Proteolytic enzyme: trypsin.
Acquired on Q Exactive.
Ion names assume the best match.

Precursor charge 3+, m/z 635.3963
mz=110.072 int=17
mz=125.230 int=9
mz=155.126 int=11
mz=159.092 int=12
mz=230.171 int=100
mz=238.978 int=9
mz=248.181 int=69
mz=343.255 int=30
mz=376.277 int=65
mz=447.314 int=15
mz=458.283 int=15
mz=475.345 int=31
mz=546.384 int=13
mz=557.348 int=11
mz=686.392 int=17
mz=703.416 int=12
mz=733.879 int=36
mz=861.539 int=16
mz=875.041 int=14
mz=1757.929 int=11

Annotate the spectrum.
230.171 (whole tag), 343.255 (b1), 376.277 (y1), 447.314 (y2), 458.283 (b2), 546.384 (y3), 557.348 (b3), 686.392 (b4), 861.539 (y6)

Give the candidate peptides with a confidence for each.
(tmt)-IDVEK(tmt)PFAVAK(tmt)
Estimated confidence: 99%
Alternatives: none in contention

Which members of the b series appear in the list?
b1, b2, b3 and b4.